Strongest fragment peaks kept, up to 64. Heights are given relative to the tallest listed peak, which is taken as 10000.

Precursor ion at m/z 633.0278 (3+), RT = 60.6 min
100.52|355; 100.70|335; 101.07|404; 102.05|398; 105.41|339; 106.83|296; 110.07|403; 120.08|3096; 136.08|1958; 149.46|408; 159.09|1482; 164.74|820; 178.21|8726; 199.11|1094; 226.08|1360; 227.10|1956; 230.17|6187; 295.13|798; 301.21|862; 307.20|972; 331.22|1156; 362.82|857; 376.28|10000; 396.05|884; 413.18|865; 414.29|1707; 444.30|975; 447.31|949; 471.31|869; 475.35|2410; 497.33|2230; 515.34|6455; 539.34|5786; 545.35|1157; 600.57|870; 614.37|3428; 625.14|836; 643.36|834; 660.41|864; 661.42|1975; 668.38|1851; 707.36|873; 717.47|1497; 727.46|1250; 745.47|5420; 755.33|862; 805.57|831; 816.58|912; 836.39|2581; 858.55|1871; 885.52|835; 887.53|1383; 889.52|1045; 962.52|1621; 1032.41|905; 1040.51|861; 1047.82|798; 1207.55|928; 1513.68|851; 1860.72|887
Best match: (+229.16)-TITSLIENQEYK(+229.16)
Assignment confidence: 99%
Alternative assignments: -
Mods: a TMT 6/10/11-plex tag on the N-terminus and a TMT 6/10/11-plex tag on K12
Calculated mass: 1896.0610 Da
Precursor error: +0.3 ppm
Backbone bonds with an ion: 8 of 11
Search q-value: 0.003
Taxon: Mus musculus
Precursor neutral mass: 1896.062 Da
Peptide ends: one end was not made by the enzyme
Residues whose order the peaks leave open: S4-L5, E7-Q9
Fragment assignments:
100.52|355 (?); 100.70|335 (?); 101.07|404 (immonium Q); 102.05|398 (immonium E); 105.41|339 (?); 106.83|296 (?); 110.07|403 (?); 120.08|3096 (?); 136.08|1958 (immonium Y); 149.46|408 (?); 159.09|1482 (?); 164.74|820 (?); 178.21|8726 (?); 199.11|1094 (?); 226.08|1360 (?); 227.10|1956 (?); 230.17|6187 (whole tag); 295.13|798 (?); 301.21|862 (?); 307.20|972 (?); 331.22|1156 (b1); 362.82|857 (?); 376.28|10000 (y1); 396.05|884 (?); 413.18|865 (?); 414.29|1707 (?); 444.30|975 (b2); 447.31|949 (?); 471.31|869 (?); 475.35|2410 (?); 497.33|2230 (?); 515.34|6455 (?); 539.34|5786 (y2); 545.35|1157 (b3); 600.57|870 (?); 614.37|3428 (b4-H2O); 625.14|836 (?); 643.36|834 (?); 660.41|864 (?); 661.42|1975 (?); 668.38|1851 (y3); 707.36|873 (?); 717.47|1497 (a5); 727.46|1250 (b5-H2O); 745.47|5420 (b5); 755.33|862 (?); 805.57|831 (?); 816.58|912 (?); 836.39|2581 (?); 858.55|1871 (b6); 885.52|835 (?); 887.53|1383 (?); 889.52|1045 (?); 962.52|1621 (?); 1032.41|905 (?); 1040.51|861 (?); 1047.82|798 (?); 1207.55|928 (?); 1513.68|851 (?); 1860.72|887 (?)

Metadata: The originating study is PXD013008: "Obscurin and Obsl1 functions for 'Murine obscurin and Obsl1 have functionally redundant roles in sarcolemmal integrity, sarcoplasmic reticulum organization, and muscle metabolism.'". Sample: Mus musculus. Experimental condition: run type: fraction series; material: tibialis anterior muscle. The protein sample was treated with trypsin for digestion. Instrument = LTQ Orbitrap Elite; fragmentation = HCD.